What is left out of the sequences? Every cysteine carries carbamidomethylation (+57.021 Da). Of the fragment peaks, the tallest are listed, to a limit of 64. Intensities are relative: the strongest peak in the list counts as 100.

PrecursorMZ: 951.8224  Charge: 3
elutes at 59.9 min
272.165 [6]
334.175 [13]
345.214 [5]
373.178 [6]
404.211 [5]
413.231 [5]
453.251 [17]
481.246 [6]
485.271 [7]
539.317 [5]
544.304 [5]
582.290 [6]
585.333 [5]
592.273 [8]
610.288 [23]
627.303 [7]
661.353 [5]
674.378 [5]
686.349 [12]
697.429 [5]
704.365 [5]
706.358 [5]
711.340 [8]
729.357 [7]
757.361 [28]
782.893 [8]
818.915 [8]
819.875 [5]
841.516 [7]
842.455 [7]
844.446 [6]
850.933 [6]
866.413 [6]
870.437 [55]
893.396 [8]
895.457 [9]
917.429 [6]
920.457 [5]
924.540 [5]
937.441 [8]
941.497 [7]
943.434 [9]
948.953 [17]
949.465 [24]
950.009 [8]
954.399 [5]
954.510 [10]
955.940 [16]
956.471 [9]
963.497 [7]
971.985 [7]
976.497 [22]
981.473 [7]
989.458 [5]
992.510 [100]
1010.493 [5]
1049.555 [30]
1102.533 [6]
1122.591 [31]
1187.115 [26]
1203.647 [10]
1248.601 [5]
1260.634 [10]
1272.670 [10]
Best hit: LGYFEFLPVSETGEGEEKPVGLTQVK
Reliability: fairly high, 90%
Other candidates: none found
Mods: none; Molecular formula: C131H201N29O42; Monoisotopic mass: 2852.4484 Da; Precursor error: -1.1 ppm; Intensity explained: 49%; Cleavages seen: 7 of 25; Protein match: Jasmonoyl--L-amino acid synthetase JAR1 (JAR1, Q9SKE2); Taxon: Arabidopsis thaliana; Neutral mass: 2852.445 Da; Specificity: one end was not made by the enzyme; Order not fixed by the main ion series: L1-Y3, P8-S10, E11-K18, P19-K26
Ions assigned:
992.510	y19++
870.437	b7
1122.591	y21++
757.361	b6
1187.115	y22++
949.465	b8-H2O
610.288	b5
453.251	a4
334.175	b3
1260.634	y23++
592.273	b5-H2O
729.357	a6
841.516	y8
582.290	a5
850.933	y16++
481.246	b4

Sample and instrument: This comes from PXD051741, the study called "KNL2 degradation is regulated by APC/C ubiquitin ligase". The sample analysed here came from Arabidopsis thaliana. Sample conditions: extract: IgG bead affinity purification, in-gel tryptic digest. The protein sample was treated with trypsin for digestion. The spectra were recorded on maXis.